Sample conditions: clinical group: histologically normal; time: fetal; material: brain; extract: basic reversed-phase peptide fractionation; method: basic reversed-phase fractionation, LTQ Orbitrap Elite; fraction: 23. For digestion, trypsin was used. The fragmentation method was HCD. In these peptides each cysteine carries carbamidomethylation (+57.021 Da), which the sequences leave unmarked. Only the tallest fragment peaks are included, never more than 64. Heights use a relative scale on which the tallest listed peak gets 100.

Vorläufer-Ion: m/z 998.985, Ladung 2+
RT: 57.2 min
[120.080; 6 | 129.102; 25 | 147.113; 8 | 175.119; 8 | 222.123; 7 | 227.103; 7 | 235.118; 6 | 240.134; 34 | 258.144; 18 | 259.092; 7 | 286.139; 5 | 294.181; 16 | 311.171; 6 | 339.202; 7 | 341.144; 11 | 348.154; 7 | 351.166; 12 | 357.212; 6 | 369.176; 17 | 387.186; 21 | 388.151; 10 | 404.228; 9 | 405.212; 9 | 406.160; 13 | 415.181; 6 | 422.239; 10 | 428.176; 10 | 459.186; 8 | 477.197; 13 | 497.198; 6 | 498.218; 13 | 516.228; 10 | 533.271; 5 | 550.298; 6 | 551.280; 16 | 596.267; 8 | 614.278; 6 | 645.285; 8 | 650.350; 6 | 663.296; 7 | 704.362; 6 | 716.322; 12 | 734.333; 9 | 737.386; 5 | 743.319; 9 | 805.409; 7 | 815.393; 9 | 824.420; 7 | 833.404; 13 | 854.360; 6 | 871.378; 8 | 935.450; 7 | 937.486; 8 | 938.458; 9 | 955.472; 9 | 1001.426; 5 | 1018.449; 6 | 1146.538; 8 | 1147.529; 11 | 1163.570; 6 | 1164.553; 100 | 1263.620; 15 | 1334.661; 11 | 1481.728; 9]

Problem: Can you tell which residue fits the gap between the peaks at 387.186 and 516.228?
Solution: Observed 129.042, residue mass 129.043, matched to glutamate (E).

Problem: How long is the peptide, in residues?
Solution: It contains 17 residues.

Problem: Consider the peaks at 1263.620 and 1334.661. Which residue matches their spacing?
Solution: Gap: 71.041 | Match: alanine (A) | Residue mass: 71.037

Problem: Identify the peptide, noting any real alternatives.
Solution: EKEEFAVPENSSVQ[Deamidated]QFK
Posterior probability: 0.98
Competing matches: none close

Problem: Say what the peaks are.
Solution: imm. F 120.080, y1-H2O+ 129.102, y1+ 147.113, int PE 227.103, b2-H2O+ 240.134, b2+ 258.144, int EE 259.092, y2+ 294.181, int PEN 341.144, int EFA 348.154, b3-H2O+ 369.176, b3+ 387.186, int EEF-H2O 388.151, y3-H2O+ 404.228, y3-NH3+ 405.212, int EEF 406.160, y3+ 422.239, int PENS 428.176, int EEFA 477.197, b4-H2O+ 498.218, b4+ 516.228, y4-H2O+ 533.271, y4+ 551.280, int PENSSV 614.278, b5-H2O+ 645.285, y5+ 650.350, b5+ 663.296, b6-H2O+ 716.322, b6+ 734.333, y6+ 737.386, a7+ 805.409, b7-H2O+ 815.393, y7+ 824.420, b7+ 833.404, y8+ 938.458, y10-H2O+ 1146.538, y10-NH3+ 1147.529, y10+ 1164.553, y11+ 1263.620, y12+ 1334.661, y13+ 1481.728

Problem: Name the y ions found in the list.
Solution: y1, y2, y3, y4, y5, y6, y7, y8, y10, y11, y12 and y13.

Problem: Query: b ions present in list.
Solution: b2, b3, b4, b5, b6 and b7.

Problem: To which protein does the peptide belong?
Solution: Ubiquilin-1 (UBQLN1, Q9UMX0), residues 46 to 62; number of other genes with the same peptide: 1.